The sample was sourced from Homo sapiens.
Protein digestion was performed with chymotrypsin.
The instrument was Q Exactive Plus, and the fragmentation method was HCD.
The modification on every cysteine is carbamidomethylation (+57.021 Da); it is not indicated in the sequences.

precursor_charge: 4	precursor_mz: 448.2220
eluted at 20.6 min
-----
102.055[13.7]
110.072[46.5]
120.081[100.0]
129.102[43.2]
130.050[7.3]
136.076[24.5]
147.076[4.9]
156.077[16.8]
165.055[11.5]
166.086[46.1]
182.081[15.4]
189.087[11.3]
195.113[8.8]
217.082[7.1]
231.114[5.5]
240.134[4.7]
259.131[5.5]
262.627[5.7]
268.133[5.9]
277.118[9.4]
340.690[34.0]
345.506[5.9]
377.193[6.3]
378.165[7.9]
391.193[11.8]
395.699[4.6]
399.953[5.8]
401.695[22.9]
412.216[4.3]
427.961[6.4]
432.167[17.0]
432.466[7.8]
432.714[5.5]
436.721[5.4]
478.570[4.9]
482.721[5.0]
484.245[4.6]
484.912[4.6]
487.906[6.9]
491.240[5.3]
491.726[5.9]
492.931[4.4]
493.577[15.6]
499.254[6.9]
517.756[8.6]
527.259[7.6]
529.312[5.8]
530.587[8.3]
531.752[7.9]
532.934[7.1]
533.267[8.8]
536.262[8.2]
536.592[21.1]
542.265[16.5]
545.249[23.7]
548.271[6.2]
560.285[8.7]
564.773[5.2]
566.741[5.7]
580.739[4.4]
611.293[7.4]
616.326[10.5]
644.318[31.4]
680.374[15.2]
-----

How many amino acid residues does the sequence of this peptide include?
A total of 14 residues.

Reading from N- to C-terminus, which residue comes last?
F = phenylalanine.

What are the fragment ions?
166.086 y1 +F | 432.167 b3 +CRD | 545.249 b4 +L | 644.318 b5 +V | 391.193 b6²⁺ +H | 491.726 b8²⁺ +SN | 499.254 b12³⁺ | 542.265 b13³⁺ +E | 277.118 y2-H2O | 564.773 y9-H2O²⁺ | 482.721 b8-H2O²⁺ | 616.326 a5 | 102.055 E immonium | 110.072 H immonium | 120.081 F immonium

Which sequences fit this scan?
CRDLVHSNKKEQEF
Estimated probability: 99%

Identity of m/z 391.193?
The peak at m/z 391.193 is the ion b6²⁺, which here means the first 6 residues (CRDLVH), charge 2+.

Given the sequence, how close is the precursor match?
The mass error is +0.7 ppm, as the calculated m/z is 448.2217.